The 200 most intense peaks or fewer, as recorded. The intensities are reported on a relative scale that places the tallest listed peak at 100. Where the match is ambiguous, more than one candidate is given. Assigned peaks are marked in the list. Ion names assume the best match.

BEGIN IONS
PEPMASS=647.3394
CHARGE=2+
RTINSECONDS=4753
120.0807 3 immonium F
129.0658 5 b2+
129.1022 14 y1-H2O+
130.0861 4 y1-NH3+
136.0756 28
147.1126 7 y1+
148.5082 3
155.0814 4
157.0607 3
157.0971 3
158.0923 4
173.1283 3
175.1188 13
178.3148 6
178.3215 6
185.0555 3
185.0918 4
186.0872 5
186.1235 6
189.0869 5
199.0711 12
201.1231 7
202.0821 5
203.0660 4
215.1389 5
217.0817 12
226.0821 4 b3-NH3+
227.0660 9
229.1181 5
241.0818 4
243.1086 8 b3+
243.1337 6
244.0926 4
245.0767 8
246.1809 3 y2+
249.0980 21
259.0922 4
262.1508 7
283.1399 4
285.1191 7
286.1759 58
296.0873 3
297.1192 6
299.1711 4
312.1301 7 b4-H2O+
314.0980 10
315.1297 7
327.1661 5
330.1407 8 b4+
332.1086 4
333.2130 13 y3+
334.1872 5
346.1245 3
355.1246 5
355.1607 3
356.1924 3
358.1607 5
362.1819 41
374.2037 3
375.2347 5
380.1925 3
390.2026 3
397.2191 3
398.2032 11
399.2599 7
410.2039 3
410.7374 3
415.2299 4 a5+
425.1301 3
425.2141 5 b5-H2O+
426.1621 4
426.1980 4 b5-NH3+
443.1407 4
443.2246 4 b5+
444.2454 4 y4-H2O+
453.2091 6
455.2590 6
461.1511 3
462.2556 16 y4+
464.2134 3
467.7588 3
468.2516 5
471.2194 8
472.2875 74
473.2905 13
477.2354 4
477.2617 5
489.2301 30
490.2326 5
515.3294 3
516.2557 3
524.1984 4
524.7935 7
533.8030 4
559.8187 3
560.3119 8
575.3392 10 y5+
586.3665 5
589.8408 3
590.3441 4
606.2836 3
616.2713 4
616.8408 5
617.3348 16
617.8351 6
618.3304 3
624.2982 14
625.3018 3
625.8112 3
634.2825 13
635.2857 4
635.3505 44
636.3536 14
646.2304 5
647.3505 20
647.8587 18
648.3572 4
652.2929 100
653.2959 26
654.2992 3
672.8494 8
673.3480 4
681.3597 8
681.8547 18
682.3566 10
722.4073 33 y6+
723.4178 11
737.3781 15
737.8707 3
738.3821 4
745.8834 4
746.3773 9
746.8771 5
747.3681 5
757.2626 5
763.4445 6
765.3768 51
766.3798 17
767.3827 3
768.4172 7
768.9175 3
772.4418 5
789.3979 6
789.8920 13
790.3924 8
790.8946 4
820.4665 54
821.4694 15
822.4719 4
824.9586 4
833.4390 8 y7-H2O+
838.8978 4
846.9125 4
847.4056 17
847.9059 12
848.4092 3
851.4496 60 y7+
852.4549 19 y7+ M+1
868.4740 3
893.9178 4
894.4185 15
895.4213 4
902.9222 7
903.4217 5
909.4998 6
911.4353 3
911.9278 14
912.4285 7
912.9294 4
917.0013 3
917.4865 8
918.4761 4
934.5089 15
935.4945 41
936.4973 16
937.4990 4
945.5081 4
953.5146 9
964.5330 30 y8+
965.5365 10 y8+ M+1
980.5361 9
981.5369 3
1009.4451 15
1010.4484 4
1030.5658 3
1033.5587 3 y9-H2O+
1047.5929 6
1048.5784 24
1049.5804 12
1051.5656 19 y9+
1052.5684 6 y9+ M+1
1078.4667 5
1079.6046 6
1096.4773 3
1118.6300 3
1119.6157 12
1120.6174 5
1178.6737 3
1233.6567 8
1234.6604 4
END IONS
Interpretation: AGNSLEFIESVK
Reliability: 99%
Also possible: none close
Intensity explained: 16%
Cleavages seen: 10 of 11
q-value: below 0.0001
Residues the ladder does not order: A1-G2
Probably mixed in: TTLQSPAGPSIDELVVAHQNNLKR (4+, m/z 647.85): 175.1188 y1+, 772.4418 y6+, 909.4998 y7+, 980.5361 y8+, 1079.6046 y9+, 1178.6737 y10+

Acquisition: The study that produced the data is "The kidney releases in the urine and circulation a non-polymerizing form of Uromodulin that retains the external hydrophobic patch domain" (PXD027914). Immunoprecipitation with anti-THP+EHP antibody; urea denaturation, TCEP reduction, chloroacetamide alkylation, PNGase F deglycosylation, trypsin/LysC or chymotrypsin digestion, C18 cleanup; Orbitrap Fusion Lumos (CID or EThcD) or Exploris 480 with FAIMS. Conditions of this sample: organism: Homo sapiens; method: Orbitrap Fusion Lumos, trypsin digest, EThcD. Peptides were generated by digestion with trypsin. Note that fragmentation was by HCD.